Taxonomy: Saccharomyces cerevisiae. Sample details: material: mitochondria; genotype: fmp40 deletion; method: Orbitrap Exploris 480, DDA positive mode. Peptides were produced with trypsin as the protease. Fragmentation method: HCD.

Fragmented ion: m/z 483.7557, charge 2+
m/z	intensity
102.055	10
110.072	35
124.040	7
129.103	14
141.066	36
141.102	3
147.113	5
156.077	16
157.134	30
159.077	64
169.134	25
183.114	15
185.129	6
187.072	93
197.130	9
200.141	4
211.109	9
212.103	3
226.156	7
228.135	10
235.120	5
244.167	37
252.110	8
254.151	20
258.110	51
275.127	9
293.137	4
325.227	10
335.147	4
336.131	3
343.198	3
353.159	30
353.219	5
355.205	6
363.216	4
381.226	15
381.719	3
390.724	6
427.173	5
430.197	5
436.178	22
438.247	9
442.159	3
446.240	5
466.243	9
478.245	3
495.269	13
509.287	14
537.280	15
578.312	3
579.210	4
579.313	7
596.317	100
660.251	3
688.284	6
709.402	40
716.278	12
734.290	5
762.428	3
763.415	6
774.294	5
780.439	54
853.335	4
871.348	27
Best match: TIANHEGPK (prob. 90%)
Modifications: none; Monoisotopic mass: 965.4930 Da; Mass error: +3.9 ppm; Explained intensity: 15%
Assignments: y1 147.11; y2 244.17; b5 537.28; y1-H2O 129.10; y2-H2O 226.16; b2-H2O 197.13; a5 509.29; imm. E 102.06; imm. H 110.07
Further peaks fit a co-eluting peptide: LNPVGVPNDDHHH/3 at m/z 484.23, with y1 156.08; b2 228.14; y2 293.14; y3 430.20; y5 660.25; y6 774.29; y7 871.35